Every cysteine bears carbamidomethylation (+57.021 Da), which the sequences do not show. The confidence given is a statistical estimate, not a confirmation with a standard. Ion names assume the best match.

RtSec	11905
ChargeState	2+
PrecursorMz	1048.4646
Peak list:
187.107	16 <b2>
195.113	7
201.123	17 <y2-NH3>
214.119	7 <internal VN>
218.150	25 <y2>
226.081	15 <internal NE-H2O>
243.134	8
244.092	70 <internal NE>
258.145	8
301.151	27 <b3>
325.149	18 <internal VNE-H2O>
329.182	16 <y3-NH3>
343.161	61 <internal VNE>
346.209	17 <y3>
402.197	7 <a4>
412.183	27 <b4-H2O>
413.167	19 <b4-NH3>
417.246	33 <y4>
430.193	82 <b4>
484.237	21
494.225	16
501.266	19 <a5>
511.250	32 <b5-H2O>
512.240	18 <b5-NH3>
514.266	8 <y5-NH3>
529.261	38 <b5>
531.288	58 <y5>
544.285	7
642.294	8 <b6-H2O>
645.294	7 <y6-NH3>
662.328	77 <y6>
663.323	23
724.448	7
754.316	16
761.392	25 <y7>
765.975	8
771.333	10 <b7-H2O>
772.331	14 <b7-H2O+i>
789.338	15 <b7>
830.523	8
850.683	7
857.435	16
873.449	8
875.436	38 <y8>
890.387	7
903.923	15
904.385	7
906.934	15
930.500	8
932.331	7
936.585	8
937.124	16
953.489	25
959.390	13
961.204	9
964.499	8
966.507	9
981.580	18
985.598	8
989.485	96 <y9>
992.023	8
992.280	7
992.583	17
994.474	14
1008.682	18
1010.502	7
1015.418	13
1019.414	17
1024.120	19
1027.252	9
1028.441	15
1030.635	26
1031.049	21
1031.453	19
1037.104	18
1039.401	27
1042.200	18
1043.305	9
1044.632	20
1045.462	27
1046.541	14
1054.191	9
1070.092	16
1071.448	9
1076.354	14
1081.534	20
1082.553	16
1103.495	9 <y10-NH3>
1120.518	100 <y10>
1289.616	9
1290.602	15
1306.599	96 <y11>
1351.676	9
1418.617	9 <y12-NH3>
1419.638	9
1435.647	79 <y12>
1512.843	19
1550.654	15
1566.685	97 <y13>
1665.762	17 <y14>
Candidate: SVNEVMEWMNNVMNAQAK as its M+1 isotope
Confidence in the match: 90%
Molecular formula: C87H139N25O29S3
Cleavages seen: 15 of 17
Source protein: Heat shock protein 105 kDa (HSPH1, Q92598)
Position in protein: 754-771
Organism: Homo sapiens

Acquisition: Source organism: Homo sapiens. Conditions of this sample: material: cell lysate tryptic digest; method: 1D RP UHPLC-MS/MS, 240 min gradient. Digestion protease: trypsin. Ion dissociation was performed by HCD.